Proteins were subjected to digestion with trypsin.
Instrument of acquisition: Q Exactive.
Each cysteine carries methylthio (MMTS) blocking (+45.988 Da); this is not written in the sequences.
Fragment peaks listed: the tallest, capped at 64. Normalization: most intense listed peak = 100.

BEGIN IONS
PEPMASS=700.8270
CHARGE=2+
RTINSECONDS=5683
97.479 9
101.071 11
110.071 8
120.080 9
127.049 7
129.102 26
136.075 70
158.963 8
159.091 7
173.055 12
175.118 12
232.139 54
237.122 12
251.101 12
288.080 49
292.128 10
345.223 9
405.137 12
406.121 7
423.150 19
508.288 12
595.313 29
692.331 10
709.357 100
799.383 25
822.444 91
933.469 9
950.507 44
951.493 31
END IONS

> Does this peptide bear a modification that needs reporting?
No modification to report.

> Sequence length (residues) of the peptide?
The peptide has 12 residues.

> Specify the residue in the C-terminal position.
R = arginine.

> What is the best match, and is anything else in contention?
GDDYQINSYLGR
ID confidence: almost certain

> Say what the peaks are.
y1 = 175.118, y2 = 232.139, y3 = 345.223, y4 = 508.288, y5 = 595.313, y6 = 709.357, y7 = 822.444, y8 = 950.507, b2 = 173.055, b3 = 288.080, y6-NH3 = 692.331, y8-NH3 = 933.469, int(SY) = 251.101, int(YQ) = 292.128, Q immonium = 101.071, Y immonium = 136.075

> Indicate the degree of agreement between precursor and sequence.
The calculated m/z equals 700.8257; accordingly, the error equals +1.9 ppm.

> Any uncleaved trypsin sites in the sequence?
The peptide contains none.

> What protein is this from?
Chitin synthase 1 (CHS1, P08004), residues 246 to 257.